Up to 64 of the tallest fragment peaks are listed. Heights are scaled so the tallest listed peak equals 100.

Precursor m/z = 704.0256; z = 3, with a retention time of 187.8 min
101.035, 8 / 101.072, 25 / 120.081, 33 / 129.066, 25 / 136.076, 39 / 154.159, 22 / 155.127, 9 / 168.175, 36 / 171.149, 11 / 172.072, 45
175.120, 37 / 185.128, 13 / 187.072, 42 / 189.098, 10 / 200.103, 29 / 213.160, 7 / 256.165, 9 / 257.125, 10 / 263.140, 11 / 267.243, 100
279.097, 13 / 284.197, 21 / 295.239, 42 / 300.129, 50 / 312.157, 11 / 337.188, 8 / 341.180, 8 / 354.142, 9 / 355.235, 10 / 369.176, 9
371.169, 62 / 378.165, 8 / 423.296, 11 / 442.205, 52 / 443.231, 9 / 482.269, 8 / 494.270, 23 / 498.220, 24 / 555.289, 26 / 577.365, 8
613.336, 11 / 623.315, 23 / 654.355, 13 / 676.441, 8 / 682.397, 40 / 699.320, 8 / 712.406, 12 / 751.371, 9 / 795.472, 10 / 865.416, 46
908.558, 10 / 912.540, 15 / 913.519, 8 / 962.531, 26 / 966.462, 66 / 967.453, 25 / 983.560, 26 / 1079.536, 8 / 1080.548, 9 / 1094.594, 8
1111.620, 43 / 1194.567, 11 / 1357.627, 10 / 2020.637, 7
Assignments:
| m/z | ion |
|---|---|
| 175.120 | y1 +R |
| 494.270 | y4 +TFA |
| 623.315 | y5 +E |
| 312.157 | y5^2 |
| 751.371 | y6 +Q |
| 865.416 | y7 +N |
| 966.462 | y8 +T |
| 1079.536 | y9 +I |
| 1194.567 | y10 +D |
| 1357.627 | y11 +Y |
| 101.035 | b1 +(+43.01)-G |
| 172.072 | b2 +A |
| 300.129 | b3 +Q |
| 371.169 | b4 +A |
| 442.205 | b5 +A |
| 555.289 | b6 +I |
| 654.355 | b7 +V |
| 354.142 | b4-17 |
| 185.128 | int AI |
| 200.103 | int AQ |
| 213.160 | int IV |
| 256.165 | int AAI |
| 263.140 | int VY |
| 279.097 | int YD |
| 284.197 | int AIV |
| 355.235 | int AAIV |
| 378.165 | int VYD |
| 101.072 | imm(Q) |
| 120.081 | imm(F) |
| 136.076 | imm(Y) |
| 1080.548 | y9 iso1 |
Suggested sequence: (+43.01)-GAQAAIVVYDITNQETFAR (0.99)
PTMs: carbamylation on the N-terminus
Formula: C92H144N26O31
Calculated mass: 2109.0491 Da
Error: +2.8 ppm
Explained intensity: 53%
Cleavages seen: 16 of 18
Protein match: Ras-related protein Rab-5B (RAB5B, P61020)
Protein positions: 92-110
Precursor neutral mass: 2109.055 Da

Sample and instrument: The specimen is from Homo sapiens. The protease used was trypsin. MS2 fragmentation method: HCD.